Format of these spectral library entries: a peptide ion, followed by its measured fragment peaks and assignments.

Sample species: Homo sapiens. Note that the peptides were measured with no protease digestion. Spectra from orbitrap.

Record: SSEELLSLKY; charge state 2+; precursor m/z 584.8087
120.081:98
129.066:114
129.103:999
130.050:22
130.135:33
136.076:244 <Imm-Y>
147.077:229 <a2>
147.113:25
157.061:117 <b2-H2O>
159.092:36
165.055:57
166.087:24
169.134:25
173.129:48
175.072:135 <b2>
182.082:69 <y1>
183.113:26
189.088:53
197.129:40
199.072:59
199.181:24
201.124:56
215.140:65
217.083:69
223.108:62
227.176:31
231.098:28
241.083:49
242.187:103
243.135:52
257.258:37
259.093:113
286.104:136 <b3-H2O>
293.150:43 <y2-NH3>
294.181:23
296.198:77 <int. LLS-H2O>
304.115:41 <b3>
310.177:268 <y2>
314.208:59 <int. LLS>
326.172:64
328.115:32 <int. SEE-H2O>
329.219:27 <int. SLK>
346.125:68 <int. SEE>
354.167:57 <int. EEL-H2O>
372.178:67 <int. EEL>
407.230:27
415.147:39 <b4-H2O>
423.261:58 <y3>
425.240:58
433.157:78 <b4>
441.198:29
443.251:27 <int. ELLS>
459.210:35 <int. SEEL>
510.223:24
510.293:123 <y4>
528.231:27 <b5-H2O>
546.242:23 <b5>
554.284:64
623.378:87 <y5>
736.466:59 <y6>
804.402:31
865.504:71 <y7>
876.468:25
994.549:49 <y8>
Match confidence: 99%

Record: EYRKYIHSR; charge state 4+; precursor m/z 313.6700
120.081:36
127.076:96
129.103:310
130.062:56
133.086:44
136.076:999 <Imm-Y>
149.024:122
158.093:134 <y1-NH3>
169.170:45
175.120:373 <y1>
216.107:36 <b3-H2O 2+>
223.156:35
227.114:41
232.141:32
244.142:62 <y2-H2O>
245.125:104 <y2-NH3>
247.109:282
249.161:99
262.152:900 <y2>
285.204:119 <int. RK>
295.166:227
303.146:66
309.419:51
311.146:39
329.194:125
364.173:36
369.203:50
381.201:198 <y3-H2O>
382.182:37 <y3-NH3>
399.211:975 <y3>
431.205:183 <b3-H2O>
431.242:48
448.232:130
448.269:126 <int. YRK>
449.190:60
460.195:54
468.269:32
478.205:69
493.282:40
501.280:33
512.295:266 <y4>
535.348:60
542.273:36
559.300:241 <b4-H2O>
583.337:133
598.333:49
611.332:50 <int. YRKY>
675.359:59 <y5>
694.368:616
696.421:149
704.353:102
722.364:295 <b5-H2O>
739.390:119
751.437:64
786.405:81
805.413:83
807.453:418
833.479:89
942.532:43 <y7-NH3>
944.513:480
959.556:121 <y7>
1122.619:220 <y8>
1215.639:368
1233.650:312
Match confidence: 99%

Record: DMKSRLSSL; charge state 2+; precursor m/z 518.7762
120.081:77
129.103:666
132.102:109 <y1>
136.076:184
149.045:72
153.066:34
165.055:80
167.056:69
171.077:338
173.129:110
175.072:22 <int. SS>
182.082:84
201.124:43 <y2-H2O>
207.088:23
219.080:286 <a2>
219.135:85 <y2>
226.119:19
247.076:18 <b2>
260.144:20 <int. MK>
265.165:22
281.052:93
299.063:273
344.978:83
359.029:38
415.038:41
445.790:30
453.221:29
531.290:26
543.279:31
549.301:91
572.352:33
575.353:66 <y5>
618.304:70 <b5>
630.311:39
631.401:30
641.376:31
642.359:20
644.375:69 <y6-H2O>
656.366:20
659.389:61
662.385:917 <y6>
672.370:24
677.396:137
685.380:19
703.392:75
715.401:24
743.393:35
743.466:25
772.485:43
773.459:144 <y7-NH3>
790.482:999 <y7>
800.409:30 <b7-H2O>
808.437:62
818.419:74 <b7>
855.495:20
859.445:19
877.458:32 <a8>
887.437:29 <b8-H2O>
903.510:22 <y8-H2O>
905.452:25 <b8>
921.524:147 <y8>
923.465:31
931.503:56
1018.519:19
Match confidence: 99%